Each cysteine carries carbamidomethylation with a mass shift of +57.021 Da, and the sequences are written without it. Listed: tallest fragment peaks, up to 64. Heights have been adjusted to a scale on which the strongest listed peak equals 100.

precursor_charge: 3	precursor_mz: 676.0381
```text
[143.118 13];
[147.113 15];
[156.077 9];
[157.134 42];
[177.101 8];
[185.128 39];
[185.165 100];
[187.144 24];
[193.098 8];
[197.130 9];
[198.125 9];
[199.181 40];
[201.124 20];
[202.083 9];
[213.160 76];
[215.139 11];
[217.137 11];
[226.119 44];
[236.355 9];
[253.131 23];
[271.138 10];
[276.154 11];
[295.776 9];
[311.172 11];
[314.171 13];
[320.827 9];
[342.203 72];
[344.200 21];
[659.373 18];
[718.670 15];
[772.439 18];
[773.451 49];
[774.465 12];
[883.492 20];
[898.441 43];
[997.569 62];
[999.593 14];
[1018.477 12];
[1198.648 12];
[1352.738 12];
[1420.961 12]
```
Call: IVMLSGGVASNPQLAQALEK (confidence 90%)
Modifications: none | Theoretical neutral mass: 2025.0929 Da | Precursor mass error: -0.2 ppm | Bonds covered: 7 of 19 | Precursor neutral mass: 2025.092 Da
Ion assignments: y1 (147.113), internal LA-CO (157.134), internal LA (185.128), a2 (185.165), internal PQ-CO (198.125), internal LS (201.124), internal SN (202.083), b2 (213.160), internal PQ (226.119), internal AQA (271.138), y2 (276.154), internal ALE (314.171), b3 (344.200), y6 (659.373), y8-NH3 (883.492), y9 (997.569), y11 (1198.648)

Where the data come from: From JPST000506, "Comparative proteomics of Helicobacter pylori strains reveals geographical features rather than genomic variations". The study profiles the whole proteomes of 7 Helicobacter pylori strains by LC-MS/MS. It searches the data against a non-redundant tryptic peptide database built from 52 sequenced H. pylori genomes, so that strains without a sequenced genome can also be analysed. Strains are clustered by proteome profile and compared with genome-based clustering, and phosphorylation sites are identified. Sample conditions: organism: Helicobacter pylori. The proteins underwent trypsin digestion.